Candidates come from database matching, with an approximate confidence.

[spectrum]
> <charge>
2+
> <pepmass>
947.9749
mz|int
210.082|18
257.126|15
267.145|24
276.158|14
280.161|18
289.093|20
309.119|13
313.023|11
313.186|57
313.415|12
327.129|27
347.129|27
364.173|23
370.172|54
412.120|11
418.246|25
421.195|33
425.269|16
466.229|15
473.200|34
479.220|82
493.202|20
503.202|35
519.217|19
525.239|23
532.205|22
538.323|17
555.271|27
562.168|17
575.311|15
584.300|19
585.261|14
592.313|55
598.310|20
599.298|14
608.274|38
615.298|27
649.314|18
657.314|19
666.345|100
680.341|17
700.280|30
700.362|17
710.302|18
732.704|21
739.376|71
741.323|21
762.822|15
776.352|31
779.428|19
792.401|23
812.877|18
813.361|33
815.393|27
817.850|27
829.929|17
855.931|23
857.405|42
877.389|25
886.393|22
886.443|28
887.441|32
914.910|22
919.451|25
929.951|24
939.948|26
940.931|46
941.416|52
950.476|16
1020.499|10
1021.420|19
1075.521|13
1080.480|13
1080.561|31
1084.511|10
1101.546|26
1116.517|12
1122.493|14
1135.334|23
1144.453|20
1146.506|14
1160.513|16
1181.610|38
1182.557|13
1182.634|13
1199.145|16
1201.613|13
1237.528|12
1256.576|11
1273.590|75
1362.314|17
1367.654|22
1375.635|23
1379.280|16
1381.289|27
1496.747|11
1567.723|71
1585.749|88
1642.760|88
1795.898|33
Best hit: ALQSQGETTEAINYLEK (fairly confident)
Modifications: none
Calculated mass: 1893.9320 Da
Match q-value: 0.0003
Protein match: Tetratricopeptide repeat protein 29 (Ttc29, Q80VM3)
Location: 323-339
Taxon: Mus musculus
Precursor neutral mass: 1893.935 Da
Stretches of unproven order: A1-Q3, S4-Q5, G6-E7, T9-A11, N13-L15, E16-K17
Fragment annotation:
276.158 → y_2
313.186 → b_3
649.314 → y_5-NH3
666.345 → y_5
739.376 → y_13-H2O++
779.428 → y_6
815.393 → b_8
1080.561 → y_9
1116.517 → b_11
1181.610 → y_10
1367.654 → y_12

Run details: Sample from Mus musculus. Sample details: material: sperm from caudal epididymis; time: 8 weeks old; multiplexed genotypes: Tmem232 knockout and wild type. Cleaved with trypsin. Spectra were acquired on timsTOF Pro. Fragment m/z values are singly charged equivalents where a charge could be assigned, and as recorded otherwise.